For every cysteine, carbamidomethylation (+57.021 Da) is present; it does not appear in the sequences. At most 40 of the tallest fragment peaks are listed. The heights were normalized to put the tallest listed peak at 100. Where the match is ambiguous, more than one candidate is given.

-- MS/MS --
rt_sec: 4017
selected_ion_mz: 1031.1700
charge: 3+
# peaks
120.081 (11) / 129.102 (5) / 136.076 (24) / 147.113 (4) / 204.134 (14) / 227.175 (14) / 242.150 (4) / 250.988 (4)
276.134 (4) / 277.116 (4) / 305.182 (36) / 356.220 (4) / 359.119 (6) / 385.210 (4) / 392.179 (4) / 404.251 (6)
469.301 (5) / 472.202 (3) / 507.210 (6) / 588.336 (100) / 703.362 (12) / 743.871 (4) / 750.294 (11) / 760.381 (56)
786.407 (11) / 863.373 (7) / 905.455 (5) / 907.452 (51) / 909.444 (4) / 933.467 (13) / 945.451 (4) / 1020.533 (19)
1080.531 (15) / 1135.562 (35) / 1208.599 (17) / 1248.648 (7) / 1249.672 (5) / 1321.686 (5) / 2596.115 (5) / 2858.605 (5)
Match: ILLEMGEFFQIQ[Deamidated]DDYLDLFGDPSVTGK, 0.70; else ILLEMGEFFQIQDDYLDLFGDPSVTGK with an M+1 precursor, 0.25
Source protein: Farnesyl pyrophosphate synthase (FDPS, P14324)
Residues: 297-323
Organism: Homo sapiens
Observed mass: 3090.488 Da
Matched peaks (first sequence): y6 = 588.336, y8 = 760.381, y9 = 907.452, y3 = 305.182, y11 = 1135.562, immonium Y = 136.076, y10 = 1020.533, b10 = 1208.599, b2 = 227.175, y2 = 204.134, b8 = 933.467, y7 = 703.362, immonium F = 120.081, b7 = 786.407, y12 = 1248.648, y4 = 404.251, int(DDYL) = 507.210, b4 = 469.301, b11 = 1321.686, y1-H2O = 129.102, int(PSVT) = 385.210, int(FQ) = 276.134, int(DYL) = 392.179, int(LLE) = 356.220, int(QI) = 242.150, y1 = 147.113, int(EF) = 277.116

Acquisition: The sample was obtained from Homo sapiens. The peptides come from proteins digested with trypsin. Ion dissociation was performed by HCD.